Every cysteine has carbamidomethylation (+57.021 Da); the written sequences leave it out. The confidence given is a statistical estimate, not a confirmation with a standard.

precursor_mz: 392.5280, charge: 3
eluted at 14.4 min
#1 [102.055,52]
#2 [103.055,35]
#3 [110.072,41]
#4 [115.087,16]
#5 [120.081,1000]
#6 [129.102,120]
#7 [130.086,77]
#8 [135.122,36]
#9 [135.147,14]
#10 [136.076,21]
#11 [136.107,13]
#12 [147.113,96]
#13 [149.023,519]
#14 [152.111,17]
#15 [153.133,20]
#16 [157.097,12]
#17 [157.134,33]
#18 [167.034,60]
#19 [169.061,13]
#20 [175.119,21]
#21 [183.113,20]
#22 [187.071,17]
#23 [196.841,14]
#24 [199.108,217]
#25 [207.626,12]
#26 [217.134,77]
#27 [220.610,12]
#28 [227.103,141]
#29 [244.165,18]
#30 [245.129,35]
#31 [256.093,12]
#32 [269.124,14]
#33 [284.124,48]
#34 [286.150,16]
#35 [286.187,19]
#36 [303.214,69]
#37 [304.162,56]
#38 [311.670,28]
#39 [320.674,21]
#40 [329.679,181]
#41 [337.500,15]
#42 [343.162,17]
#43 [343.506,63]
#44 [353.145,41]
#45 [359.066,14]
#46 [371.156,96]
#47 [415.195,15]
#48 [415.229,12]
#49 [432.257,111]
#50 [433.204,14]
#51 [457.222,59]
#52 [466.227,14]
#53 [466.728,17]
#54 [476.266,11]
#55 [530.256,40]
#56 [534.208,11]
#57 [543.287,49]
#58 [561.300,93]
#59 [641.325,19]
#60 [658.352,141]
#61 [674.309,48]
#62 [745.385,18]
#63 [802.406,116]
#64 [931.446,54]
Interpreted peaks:
mz,ion
147.113,y1
303.214,y2
152.111,y2²⁺
432.257,y3
561.300,y4
658.352,y5
329.679,y5²⁺
745.385,y6
802.406,y7
931.446,y8
466.227,y8²⁺
343.506,y9³⁺
245.129,b2
129.102,y1-H2O
130.086,y1-NH3
286.187,y2-NH3
415.229,y3-NH3
207.626,y3-H2O²⁺
543.287,y4-H2O
641.325,y5-NH3
320.674,y5-H2O²⁺
457.222,y8-H2O²⁺
217.134,a2
169.061,int EG-H2O
187.071,int EG
199.108,int PE-CO
227.103,int PE
284.124,int PEG
286.150,int ER
371.156,int PEGS
415.195,int EER
102.055,E immonium
120.081,F immonium
First choice: FPEGSPEERK
Match confidence: 99%
Modified residues: none; Calculated mass: 1174.5619 Da; Backbone bonds with an ion: 9 of 9; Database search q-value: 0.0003; Protein match: Protein-glutamine gamma-glutamyltransferase 4 (Tgm4, Q8BZH1); Precursor neutral mass: 1174.562 Da

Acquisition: The sample derives from Mus musculus. The sample: treatment: germ-free. Digestion protease: trypsin. The method of fragmentation was HCD.